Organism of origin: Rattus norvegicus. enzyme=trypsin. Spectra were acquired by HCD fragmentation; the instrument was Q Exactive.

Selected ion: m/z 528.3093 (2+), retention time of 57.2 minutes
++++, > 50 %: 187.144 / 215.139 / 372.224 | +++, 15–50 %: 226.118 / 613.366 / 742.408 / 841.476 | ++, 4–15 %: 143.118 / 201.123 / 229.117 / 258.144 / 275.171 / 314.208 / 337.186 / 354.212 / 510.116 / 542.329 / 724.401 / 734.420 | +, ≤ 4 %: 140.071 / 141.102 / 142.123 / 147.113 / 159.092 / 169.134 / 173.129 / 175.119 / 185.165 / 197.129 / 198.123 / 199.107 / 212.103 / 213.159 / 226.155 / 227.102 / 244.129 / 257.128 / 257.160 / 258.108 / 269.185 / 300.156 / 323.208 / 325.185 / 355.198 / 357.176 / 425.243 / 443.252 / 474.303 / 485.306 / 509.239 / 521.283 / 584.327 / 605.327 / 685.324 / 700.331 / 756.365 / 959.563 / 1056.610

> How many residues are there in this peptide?
It has 10 residues.

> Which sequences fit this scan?
TLVEAGLPQK
Estimated confidence: 99%

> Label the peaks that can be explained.
187.144: a2
372.224: y3
215.139: b2
841.476: y8
613.366: y6
742.408: y7
226.118: int PQ
542.329: y5
229.117: int VE
354.212: y3-H2O
724.401: y7-H2O
201.123: int VE-CO
258.144: y2-NH3
314.208: b3
275.171: y2
355.198: y3-NH3
185.165: int LV-CO
147.113: y1
485.306: y4
357.176: int VEAG
443.252: b4
198.123: int PQ-CO
213.159: int LV
258.108: int EAG
300.156: int VEA
197.129: b2-H2O
257.160: y2-H2O
425.243: b4-H2O